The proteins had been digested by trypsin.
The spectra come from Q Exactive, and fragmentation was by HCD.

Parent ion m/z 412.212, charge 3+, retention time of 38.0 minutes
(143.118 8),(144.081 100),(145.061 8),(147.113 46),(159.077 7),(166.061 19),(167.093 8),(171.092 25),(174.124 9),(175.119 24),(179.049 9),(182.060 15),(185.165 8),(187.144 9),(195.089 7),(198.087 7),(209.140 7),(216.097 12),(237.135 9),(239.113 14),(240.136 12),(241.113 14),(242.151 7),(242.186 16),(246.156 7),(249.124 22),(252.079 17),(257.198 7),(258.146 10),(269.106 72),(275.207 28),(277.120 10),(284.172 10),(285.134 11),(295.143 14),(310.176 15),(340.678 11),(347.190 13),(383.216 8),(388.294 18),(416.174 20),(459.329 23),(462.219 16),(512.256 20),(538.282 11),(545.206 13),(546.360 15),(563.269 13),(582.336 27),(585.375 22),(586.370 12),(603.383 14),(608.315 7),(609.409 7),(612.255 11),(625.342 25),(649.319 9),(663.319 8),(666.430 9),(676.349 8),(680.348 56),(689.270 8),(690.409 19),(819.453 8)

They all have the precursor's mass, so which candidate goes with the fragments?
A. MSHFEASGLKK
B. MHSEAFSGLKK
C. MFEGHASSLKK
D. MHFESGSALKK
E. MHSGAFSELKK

(D)
Ion matches (b and y): 4 for A, 4 for B, 3 for C, 11 for D and 4 for E.

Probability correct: 99%
Matched peaks: 147.11 -> y1, 198.09 -> int GSA-H2O, 216.10 -> int GSA, 241.11 -> a2, 257.20 -> y2-H2O, 269.11 -> b2, 275.21 -> y2, 388.29 -> y3, 416.17 -> b3, 459.33 -> y4, 546.36 -> y5, 585.38 -> y6-H2O, 603.38 -> y6, 689.27 -> b6, 690.41 -> y7, 819.45 -> y8